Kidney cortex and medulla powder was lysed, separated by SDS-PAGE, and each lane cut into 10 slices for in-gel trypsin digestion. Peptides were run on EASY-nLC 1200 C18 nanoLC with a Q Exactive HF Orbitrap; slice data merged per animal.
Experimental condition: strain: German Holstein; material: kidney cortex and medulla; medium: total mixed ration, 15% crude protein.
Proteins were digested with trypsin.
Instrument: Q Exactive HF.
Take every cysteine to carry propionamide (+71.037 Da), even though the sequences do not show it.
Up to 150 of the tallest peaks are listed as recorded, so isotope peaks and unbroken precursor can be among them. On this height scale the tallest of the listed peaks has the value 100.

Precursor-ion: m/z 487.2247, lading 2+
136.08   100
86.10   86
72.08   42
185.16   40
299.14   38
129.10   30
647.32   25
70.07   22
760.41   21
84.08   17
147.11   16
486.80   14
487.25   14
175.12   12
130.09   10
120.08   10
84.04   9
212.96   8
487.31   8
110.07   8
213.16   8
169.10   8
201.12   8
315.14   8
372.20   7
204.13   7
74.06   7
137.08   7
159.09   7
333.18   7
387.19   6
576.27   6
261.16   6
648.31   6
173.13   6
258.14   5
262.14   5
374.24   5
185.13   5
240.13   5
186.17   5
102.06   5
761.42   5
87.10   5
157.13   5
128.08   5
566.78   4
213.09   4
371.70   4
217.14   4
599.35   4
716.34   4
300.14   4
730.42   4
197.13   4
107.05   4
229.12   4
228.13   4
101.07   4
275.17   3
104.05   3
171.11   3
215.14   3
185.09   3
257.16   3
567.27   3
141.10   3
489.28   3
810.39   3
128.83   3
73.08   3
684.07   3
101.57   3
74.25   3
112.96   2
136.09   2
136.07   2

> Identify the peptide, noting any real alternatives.
YYAGWADK (confidence 99%)

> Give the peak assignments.
mz,ion
84.08,Imm-K-NH3
129.10,y_1-H2O
130.09,y_1-NH3
136.08,Imm-Y
137.08,Imm-Y isotope
147.11,y_1
159.09,Imm-W
262.14,y_2
299.14,a_2
300.14,a_2 isotope
315.14,int AGW
333.18,y_3
576.27,y_5
647.32,y_6
810.39,y_7

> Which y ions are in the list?
y1, y2, y3, y5, y6 and y7.